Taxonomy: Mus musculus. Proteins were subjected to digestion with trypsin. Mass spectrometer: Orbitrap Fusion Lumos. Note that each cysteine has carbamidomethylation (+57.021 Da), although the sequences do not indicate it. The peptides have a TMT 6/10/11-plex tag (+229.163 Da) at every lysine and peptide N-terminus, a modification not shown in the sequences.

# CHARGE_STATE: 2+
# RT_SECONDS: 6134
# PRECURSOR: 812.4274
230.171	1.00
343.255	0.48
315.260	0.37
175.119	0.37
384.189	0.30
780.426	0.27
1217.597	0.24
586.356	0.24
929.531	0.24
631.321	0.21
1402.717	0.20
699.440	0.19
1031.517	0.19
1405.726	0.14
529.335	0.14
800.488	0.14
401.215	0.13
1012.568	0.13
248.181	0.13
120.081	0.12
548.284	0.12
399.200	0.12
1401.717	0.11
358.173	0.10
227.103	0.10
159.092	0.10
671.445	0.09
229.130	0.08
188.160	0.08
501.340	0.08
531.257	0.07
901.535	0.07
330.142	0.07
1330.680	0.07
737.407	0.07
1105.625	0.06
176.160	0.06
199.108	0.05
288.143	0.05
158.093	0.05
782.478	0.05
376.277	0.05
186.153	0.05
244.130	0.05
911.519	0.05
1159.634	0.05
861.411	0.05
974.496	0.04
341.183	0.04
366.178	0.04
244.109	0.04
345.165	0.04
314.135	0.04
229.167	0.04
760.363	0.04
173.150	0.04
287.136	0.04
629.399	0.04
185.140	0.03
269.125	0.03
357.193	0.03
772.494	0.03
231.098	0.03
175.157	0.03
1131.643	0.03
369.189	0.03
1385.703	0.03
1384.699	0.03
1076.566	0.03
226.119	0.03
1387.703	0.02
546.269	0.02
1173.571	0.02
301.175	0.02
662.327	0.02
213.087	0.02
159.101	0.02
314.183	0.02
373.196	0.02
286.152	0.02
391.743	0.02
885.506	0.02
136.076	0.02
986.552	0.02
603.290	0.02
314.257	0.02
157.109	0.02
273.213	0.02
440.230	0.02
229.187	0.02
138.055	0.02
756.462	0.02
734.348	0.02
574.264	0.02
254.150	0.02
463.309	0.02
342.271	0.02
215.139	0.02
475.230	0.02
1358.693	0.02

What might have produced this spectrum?
LWGLTEM[+15.9949]FPER, very strong, 99%

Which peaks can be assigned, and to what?
120.081 is imm. F | 157.109 is y1-H2O | 158.093 is y1-NH3 | 159.092 is imm. W | 175.119 is y1 | 230.171 is whole tag | 286.152 is y2-H2O | 287.136 is y2-NH3 | 315.260 is a1 | 343.255 is b1 | 357.193 is int. WGL | 384.189 is y3-NH3 | 401.215 is y3 | 501.340 is a2 | 529.335 is b2 | 531.257 is y4-NH3 | 548.284 is y4 | 586.356 is b3 | 631.321 is y5-CH4SO | 671.445 is a4 | 699.440 is b4 | 760.363 is y6-CH4SO | 772.494 is a5 | 780.426 is precursor-CH4SO++ | 782.478 is b5-H2O | 800.488 is b5 | 861.411 is y7-CH4SO | 901.535 is a6 | 911.519 is b6-H2O | 929.531 is b6 | 974.496 is y8-CH4SO | 1012.568 is b7-CH4SO | 1031.517 is y9-CH4SO | 1076.566 is b7 | 1159.634 is b8-CH4SO | 1217.597 is y10-CH4SO